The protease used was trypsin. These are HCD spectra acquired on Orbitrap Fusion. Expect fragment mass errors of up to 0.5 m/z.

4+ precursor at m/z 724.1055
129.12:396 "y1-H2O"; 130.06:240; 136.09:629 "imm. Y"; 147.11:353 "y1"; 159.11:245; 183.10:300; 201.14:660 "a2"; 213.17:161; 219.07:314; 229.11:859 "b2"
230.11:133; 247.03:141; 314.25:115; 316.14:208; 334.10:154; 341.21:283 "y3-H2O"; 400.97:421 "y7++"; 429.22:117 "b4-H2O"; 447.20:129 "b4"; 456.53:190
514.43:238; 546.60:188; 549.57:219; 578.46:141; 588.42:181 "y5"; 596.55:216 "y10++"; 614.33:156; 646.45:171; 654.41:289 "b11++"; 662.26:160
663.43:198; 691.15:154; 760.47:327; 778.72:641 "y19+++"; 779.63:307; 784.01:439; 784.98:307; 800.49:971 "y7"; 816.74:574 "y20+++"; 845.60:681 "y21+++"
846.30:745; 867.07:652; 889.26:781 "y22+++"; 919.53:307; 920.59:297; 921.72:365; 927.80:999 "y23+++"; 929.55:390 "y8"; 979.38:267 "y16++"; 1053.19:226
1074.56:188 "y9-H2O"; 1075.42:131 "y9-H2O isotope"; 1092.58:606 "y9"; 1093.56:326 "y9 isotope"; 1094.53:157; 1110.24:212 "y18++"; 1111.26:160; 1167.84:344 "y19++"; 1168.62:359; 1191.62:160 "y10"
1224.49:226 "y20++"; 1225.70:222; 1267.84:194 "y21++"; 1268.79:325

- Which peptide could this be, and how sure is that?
  1) IDMSLDDFQNKYTMVYEPDKTLVK [very strong, 99%]